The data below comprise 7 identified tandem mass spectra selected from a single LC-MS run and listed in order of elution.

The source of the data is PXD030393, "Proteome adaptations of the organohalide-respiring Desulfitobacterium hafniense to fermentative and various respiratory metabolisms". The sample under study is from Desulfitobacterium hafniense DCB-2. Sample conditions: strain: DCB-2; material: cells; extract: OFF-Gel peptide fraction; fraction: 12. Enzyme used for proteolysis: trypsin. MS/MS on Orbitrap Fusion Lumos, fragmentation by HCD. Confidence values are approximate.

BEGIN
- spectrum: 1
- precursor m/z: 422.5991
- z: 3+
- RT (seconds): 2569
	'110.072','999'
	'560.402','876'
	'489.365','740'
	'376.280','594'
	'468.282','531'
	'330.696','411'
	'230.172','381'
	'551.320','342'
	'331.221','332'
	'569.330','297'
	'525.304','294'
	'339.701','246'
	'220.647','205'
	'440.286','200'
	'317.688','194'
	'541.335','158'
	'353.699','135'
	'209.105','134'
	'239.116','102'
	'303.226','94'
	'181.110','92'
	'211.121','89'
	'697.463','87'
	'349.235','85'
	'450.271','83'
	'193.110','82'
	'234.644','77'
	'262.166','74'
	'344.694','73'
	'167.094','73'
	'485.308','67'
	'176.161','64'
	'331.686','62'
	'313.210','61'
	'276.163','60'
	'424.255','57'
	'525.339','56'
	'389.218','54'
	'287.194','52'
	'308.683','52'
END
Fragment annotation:
- y1 +K(+229.16), 376.280
- y2 +L, 489.365
- y3 +A, 560.402
- y4 +H, 697.463
- y4²⁺, 349.235
- b1 +(+229.16)-T, 331.221
- b2 +H, 468.282
- b2²⁺, 234.644
- b3 +T, 569.330
- b4²⁺ +H, 353.699
- b5²⁺ +A, 389.218
- b2-H2O, 450.271
- b3-H2O, 551.320
- b3-H2O²⁺, 276.163
- b4-H2O²⁺, 344.694
- a1, 303.226
- a2, 440.286
- a3, 541.335
- HA-CO internal, 181.110
- HA internal, 209.105
- HT-CO internal, 211.121
- HT internal, 239.116
- imm. H, 110.072
- cleaved tag, 230.172
Top candidate: (+229.16)-THTHALK(+229.16) (confidence 99%)
Elemental formula: C51[13C]8H98N14[15N]2O14
Matched intensity: 76%
Bond coverage: 6 of 6

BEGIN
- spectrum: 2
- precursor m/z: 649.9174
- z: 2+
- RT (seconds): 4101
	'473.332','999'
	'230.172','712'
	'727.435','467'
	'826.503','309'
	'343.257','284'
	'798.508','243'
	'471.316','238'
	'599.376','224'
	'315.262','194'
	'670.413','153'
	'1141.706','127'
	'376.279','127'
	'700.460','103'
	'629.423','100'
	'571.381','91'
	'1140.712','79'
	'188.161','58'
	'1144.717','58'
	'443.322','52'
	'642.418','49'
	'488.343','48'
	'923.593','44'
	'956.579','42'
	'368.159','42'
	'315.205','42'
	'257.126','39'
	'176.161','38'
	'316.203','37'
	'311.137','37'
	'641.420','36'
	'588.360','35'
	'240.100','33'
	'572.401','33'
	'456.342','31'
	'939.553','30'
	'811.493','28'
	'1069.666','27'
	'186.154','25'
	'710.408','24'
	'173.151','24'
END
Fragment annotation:
- y1 +K(+229.16), 376.279
- y2 +P, 473.332
- y3 +V, 572.401
- y4 +G, 629.423
- y5 +A, 700.460
- y7 +QQ, 956.579
- b1 +(+229.16)-L, 343.257
- b2 +Q, 471.316
- b3 +Q, 599.376
- b4 +A, 670.413
- b5 +G, 727.435
- b6 +V, 826.503
- y6-NH3, 811.493
- y7-NH3, 939.553
- b5-NH3, 710.408
- a1, 315.262
- a2, 443.322
- a3, 571.381
- a4, 642.418
- a6, 798.508
- QQ internal, 257.126
- cleaved tag, 230.172
Top candidate: (+229.16)-LQQAGVPK(+229.16) (confidence 99%)
Elemental formula: C53[13C]8H105N13[15N]2O15
Matched intensity: 85%
Bond coverage: 7 of 7

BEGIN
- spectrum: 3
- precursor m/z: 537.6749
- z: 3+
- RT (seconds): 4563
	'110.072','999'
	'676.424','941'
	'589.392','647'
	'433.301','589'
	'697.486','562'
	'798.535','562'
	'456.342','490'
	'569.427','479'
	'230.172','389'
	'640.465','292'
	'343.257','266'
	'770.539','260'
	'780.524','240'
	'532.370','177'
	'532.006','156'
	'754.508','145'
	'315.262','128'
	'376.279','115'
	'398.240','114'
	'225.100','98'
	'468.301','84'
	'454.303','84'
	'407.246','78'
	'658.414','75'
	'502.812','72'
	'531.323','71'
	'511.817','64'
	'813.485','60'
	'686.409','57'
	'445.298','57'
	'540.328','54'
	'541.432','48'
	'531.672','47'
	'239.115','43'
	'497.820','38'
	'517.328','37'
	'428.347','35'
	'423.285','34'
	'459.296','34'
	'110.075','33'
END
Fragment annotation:
- y1 +K(+229.16), 376.279
- y2 +G, 433.301
- y3 +V, 532.370
- y4 +G, 589.392
- y5 +S, 676.424
- y6 +H, 813.485
- y6²⁺, 407.246
- b1 +(+229.16)-I, 343.257
- b2 +L, 456.342
- b3 +I, 569.427
- b4 +A, 640.465
- b5 +G, 697.486
- b6 +T, 798.535
- b7²⁺ +H, 468.301
- b8²⁺ +S, 511.817
- b9²⁺ +G, 540.328
- y5-H2O, 658.414
- y6-H2O²⁺, 398.240
- b6-H2O, 780.524
- b7-H2O²⁺, 459.296
- b8-H2O²⁺, 502.812
- b9-H2O²⁺, 531.323
- a1, 315.262
- a2, 428.347
- a3, 541.432
- a6, 770.539
- precursor-H2O³⁺, 531.672
- HS internal, 225.100
- TH internal, 239.115
- imm. H, 110.072
- cleaved tag, 230.172
Top candidate: (+229.16)-ILIAGTHSGVGK(+229.16) (confidence 99%)
Elemental formula: C67[13C]8H129N17[15N]2O19
Matched intensity: 93%
Bond coverage: 11 of 11

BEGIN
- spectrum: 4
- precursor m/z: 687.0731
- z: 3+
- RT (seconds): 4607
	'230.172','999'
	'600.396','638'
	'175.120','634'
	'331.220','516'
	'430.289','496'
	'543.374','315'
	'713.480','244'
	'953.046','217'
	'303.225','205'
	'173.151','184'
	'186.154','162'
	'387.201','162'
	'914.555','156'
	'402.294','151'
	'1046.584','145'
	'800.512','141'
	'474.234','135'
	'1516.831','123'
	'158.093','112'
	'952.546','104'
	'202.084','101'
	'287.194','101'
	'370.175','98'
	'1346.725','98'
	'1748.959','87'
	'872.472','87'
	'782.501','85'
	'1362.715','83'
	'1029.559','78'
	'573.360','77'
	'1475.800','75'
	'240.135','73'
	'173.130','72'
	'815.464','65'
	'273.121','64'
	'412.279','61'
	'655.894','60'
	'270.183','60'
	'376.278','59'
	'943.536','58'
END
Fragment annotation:
- y1 +R, 175.120
- y3 +PD, 387.201
- y4 +S, 474.234
- y7 +SQK(+229.16), 1046.584
- y10 +SNV, 1346.725
- y12 +GL, 1516.831
- y13²⁺ +L, 815.464
- b1 +(+229.16)-T, 331.220
- b2 +V, 430.289
- b3 +L, 543.374
- b4 +G, 600.396
- b5 +L, 713.480
- b6 +S, 800.512
- b7 +N, 914.555
- y1-NH3, 158.093
- y2-NH3, 273.121
- y3-NH3, 370.175
- y7-NH3, 1029.559
- b2-H2O, 412.279
- b6-H2O, 782.501
- a1, 303.225
- a2, 402.294
- SN internal, 202.084
- VLG internal, 270.183
- SQK(+229.16) internal, 573.360
- cleaved tag, 230.172
Top candidate: (+229.16)-TVLGLSNVSQK(+229.16)SPDR (confidence 99%)
Elemental formula: C83[13C]8H157N23[15N]2O28
Matched intensity: 81%
Bond coverage: 11 of 14

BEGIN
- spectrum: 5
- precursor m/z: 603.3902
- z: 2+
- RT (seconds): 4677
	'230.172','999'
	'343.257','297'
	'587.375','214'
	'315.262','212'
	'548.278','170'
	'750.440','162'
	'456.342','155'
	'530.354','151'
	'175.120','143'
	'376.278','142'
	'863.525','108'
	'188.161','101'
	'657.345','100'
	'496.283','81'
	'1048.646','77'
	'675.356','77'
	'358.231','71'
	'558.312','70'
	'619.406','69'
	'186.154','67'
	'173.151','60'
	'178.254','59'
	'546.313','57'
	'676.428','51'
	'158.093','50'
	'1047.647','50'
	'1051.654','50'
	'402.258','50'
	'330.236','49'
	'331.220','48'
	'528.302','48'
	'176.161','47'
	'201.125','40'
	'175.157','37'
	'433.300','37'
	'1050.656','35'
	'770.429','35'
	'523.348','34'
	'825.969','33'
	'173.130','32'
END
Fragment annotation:
- y1 +K(+229.16), 376.278
- y2 +G, 433.300
- y3 +P, 530.354
- y4 +G, 587.375
- y5 +Y, 750.440
- y6 +I, 863.525
- b1 +(+229.16)-I, 343.257
- b2 +I, 456.342
- b3 +Y, 619.406
- b4 +G, 676.428
- a1, 315.262
- cleaved tag, 230.172
Top candidate: (+229.16)-IIYGPGK(+229.16) (confidence 99%)
Elemental formula: C52[13C]8H98N10[15N]2O13
Matched intensity: 59%
Bond coverage: 6 of 6

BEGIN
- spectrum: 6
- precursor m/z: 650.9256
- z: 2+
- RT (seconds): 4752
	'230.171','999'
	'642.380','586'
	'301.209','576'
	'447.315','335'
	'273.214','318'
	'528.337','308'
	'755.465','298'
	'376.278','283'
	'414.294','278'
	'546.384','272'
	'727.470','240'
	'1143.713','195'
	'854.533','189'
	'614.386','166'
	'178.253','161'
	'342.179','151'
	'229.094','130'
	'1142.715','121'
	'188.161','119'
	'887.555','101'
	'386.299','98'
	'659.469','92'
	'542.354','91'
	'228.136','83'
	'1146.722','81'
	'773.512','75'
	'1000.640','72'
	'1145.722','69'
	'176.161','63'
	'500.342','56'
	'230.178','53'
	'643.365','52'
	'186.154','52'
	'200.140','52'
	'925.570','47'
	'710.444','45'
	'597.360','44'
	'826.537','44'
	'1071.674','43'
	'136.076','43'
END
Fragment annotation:
- y1 +K(+229.16), 376.278
- y2 +A, 447.315
- y3 +V, 546.384
- y4 +I, 659.469
- y5 +N, 773.512
- y6 +N, 887.555
- y7 +L, 1000.640
- b1 +(+229.16)-A, 301.209
- b2 +L, 414.294
- b3 +N, 528.337
- b4 +N, 642.380
- b5 +I, 755.465
- b6 +V, 854.533
- b7 +A, 925.570
- a1, 273.214
- a2, 386.299
- a3, 500.342
- a4, 614.386
- a5, 727.470
- a6, 826.537
- LN-CO internal, 200.140
- LN internal, 228.136
- NN internal, 229.094
- LNN internal, 342.179
- cleaved tag, 230.171
Top candidate: (+229.16)-ALNNIVAK(+229.16) (confidence 99%)
Elemental formula: C53[13C]8H107N13[15N]2O15
Matched intensity: 83%
Bond coverage: 7 of 7

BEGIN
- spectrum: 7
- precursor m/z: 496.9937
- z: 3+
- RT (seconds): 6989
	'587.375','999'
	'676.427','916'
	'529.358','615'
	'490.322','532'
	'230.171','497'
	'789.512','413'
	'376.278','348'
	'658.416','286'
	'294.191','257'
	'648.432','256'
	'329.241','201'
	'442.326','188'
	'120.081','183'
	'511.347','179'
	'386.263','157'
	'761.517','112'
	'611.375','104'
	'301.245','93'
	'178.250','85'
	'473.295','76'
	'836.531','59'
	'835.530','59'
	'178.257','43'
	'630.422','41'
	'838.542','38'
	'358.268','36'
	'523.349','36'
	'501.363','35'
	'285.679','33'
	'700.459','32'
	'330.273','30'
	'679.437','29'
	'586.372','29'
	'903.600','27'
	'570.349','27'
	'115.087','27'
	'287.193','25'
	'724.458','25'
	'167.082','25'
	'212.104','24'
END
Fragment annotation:
- y1 +K(+229.16), 376.278
- y2 +N, 490.322
- y3 +P, 587.375
- y3²⁺, 294.191
- y4 +I, 700.459
- b1 +(+229.16)-V, 329.241
- b2 +L, 442.326
- b3 +S, 529.358
- b4 +F, 676.427
- b5 +I, 789.512
- y1-H2O, 358.268
- y2-NH3, 473.295
- y3-NH3, 570.349
- y3-NH3²⁺, 285.679
- b3-H2O, 511.347
- b4-H2O, 658.416
- a1, 301.245
- a3, 501.363
- a4, 648.432
- a5, 761.517
- PN internal, 212.104
- imm. F, 120.081
- cleaved tag, 230.171
Top candidate: (+229.16)-VLSFIIPNK(+229.16) (confidence 99%)
Elemental formula: C66[13C]8H123N13[15N]2O16
Matched intensity: 88%
Bond coverage: 8 of 8